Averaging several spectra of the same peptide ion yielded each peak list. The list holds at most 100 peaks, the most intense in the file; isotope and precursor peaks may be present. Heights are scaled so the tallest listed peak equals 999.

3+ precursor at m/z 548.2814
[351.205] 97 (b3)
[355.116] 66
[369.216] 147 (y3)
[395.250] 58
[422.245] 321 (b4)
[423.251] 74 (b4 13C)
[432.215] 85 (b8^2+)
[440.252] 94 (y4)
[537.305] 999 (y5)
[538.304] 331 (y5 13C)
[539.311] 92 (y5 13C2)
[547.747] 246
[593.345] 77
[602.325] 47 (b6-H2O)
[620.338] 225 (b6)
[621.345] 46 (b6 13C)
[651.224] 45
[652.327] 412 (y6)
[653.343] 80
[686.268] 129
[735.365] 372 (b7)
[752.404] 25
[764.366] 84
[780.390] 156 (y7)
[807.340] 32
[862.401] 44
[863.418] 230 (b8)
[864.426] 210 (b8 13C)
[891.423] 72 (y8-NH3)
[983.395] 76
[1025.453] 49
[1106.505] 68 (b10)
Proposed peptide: RPPAPTDQQDPAPPR (very strong, 99%)
Modified residues: none
Molecular formula: C70H111N23O23
Calculated monoisotopic mass: 1641.8223 Da
Intensity explained: 80%
Bond coverage: 9 of 14
Residues whose order the peaks leave open: R1-P3, P5-T6, P13-R15

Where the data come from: Species: Zea mays. Peptides were fragmented with CID.